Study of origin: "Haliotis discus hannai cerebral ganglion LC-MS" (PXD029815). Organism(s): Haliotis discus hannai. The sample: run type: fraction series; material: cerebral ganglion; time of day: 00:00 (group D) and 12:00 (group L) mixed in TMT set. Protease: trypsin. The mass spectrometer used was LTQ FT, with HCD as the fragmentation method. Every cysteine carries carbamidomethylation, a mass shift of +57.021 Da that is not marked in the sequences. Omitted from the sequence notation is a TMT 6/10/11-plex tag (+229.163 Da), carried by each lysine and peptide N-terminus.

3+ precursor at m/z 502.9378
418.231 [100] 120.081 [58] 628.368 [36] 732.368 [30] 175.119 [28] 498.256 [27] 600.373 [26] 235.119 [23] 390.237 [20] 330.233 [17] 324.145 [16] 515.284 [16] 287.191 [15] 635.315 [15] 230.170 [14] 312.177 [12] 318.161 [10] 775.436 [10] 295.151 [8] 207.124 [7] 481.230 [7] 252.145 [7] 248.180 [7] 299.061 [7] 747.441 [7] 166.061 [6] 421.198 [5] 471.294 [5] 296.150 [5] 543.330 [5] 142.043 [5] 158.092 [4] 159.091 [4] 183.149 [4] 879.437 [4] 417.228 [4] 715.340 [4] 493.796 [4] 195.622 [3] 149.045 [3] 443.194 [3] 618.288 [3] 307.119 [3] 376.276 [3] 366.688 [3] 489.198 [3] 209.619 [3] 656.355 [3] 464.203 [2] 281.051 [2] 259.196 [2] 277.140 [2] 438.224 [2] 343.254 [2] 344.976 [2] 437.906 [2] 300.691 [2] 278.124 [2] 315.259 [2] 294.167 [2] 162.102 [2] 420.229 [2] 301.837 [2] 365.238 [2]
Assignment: GMPIFPHWHR
Estimated confidence: 99%
Other contenders: none
Elemental formula: C69[13C]4H104N19[15N]O13S
Mass error: -0.1 ppm
Share of listed intensity explained: 81%
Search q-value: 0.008
Termini: one end was not made by the enzyme
Order not shown by the fragments: none
Fragment annotation:
120.081  imm. F
158.092  y1-NH3
159.091  imm. W
175.119  y1
207.124  PH-CO internal
230.170  tag ion
235.119  PH internal
259.196  a1
287.191  b1
294.167  y2-H2O
295.151  y2-NH3
296.150  HW-CO internal
312.177  y2
318.161  y4^2
324.145  HW internal
366.688  y5^2
390.237  a2
418.231  b2
421.198  PHW internal
481.230  y3-NH3
498.256  y3
515.284  b3
600.373  a4
618.288  y4-NH3
628.368  b4
635.315  y4
715.340  y5-NH3
732.368  y5
747.441  a5
775.436  b5
879.437  y6